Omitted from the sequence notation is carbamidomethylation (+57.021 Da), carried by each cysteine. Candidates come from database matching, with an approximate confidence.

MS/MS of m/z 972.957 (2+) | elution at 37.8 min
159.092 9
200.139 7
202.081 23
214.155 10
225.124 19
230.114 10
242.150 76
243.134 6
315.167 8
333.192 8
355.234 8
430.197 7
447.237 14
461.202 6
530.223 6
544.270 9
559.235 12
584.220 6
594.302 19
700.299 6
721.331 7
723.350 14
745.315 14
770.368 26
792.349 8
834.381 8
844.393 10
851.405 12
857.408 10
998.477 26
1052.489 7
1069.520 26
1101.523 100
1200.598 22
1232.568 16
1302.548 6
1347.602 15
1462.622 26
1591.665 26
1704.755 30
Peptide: SNIDEWVPFSPEYAYK
Confidence: near certain
Lower-ranked matches: none
PTMs: none | Chemical formula: C92H125N19O28 | Share of listed intensity explained: 39% | Backbone bonds with an ion: 9 of 15
Annotated peaks: immonium W (159.092), b2 (202.081), b3 (315.167), b4 (430.197), internal FSPE (461.202), internal DEWV (530.223), y4 (544.270), b5 (559.235), b6 (745.315), y6 (770.368), b7 (844.393), y7 (857.408), y9 (1101.523), y10 (1200.598)
Another precursor seems to contribute: LQLEDDYAFQEFNWK (2+, m/z 973.45): b2 (242.150), y2 (333.192), b3 (355.234), y3 (447.237), y4 (594.302), y5 (723.350), y6 (851.405), y7 (998.477), y9 (1232.568), y10 (1347.602), y11 (1462.622), y12 (1591.665), y13 (1704.755)

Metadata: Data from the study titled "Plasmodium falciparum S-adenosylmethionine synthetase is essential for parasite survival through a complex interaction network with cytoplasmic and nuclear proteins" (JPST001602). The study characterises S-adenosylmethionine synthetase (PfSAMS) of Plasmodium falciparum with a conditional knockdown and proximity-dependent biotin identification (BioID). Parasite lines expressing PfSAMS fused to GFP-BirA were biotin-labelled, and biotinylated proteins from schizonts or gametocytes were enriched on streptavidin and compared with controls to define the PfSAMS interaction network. Experimental condition: organism: Plasmodium falciparum; strain: NF54; extract: streptavidin pull-down of biotinylated proteins; method: nanoLC-MS/MS Orbitrap Exploris 480 DDA positive mode. The peptides come from proteins digested with trypsin. Fragmentation used: HCD.